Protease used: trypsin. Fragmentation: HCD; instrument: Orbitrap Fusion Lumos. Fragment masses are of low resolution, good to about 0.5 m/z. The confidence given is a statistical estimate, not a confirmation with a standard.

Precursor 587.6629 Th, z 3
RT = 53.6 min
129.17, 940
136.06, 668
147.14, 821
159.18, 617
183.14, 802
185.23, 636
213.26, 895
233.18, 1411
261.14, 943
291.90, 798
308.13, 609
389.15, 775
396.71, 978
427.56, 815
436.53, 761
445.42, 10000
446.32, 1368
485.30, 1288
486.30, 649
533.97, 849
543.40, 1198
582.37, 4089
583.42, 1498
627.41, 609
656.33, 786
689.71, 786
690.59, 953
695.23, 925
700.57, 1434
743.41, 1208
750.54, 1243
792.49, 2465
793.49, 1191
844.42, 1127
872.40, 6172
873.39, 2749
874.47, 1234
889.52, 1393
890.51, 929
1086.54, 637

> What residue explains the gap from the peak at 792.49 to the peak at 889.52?
The residue mass of proline (P) is 97.05, which matches the gap of 97.03.

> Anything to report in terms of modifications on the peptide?
The answer is no.

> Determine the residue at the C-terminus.
Lysine (K)

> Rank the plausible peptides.
#1 TMRPGLSEPPLPPLQK, probability 0.99

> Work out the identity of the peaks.
147.14 y(1), 233.18 b(2), 291.90 y(5)++, 389.15 b(3), 396.71 y(7)++, 445.42 y(8)++, 485.30 y(4), 533.97 b(10)++, 543.40 b(5), 582.37 y(5), 583.42 y(5) M+1, 656.33 b(6), 743.41 b(7), 792.49 y(7), 793.49 y(7) M+1, 872.40 b(8), 873.39 b(8) M+1, 889.52 y(8), 890.51 y(8) M+1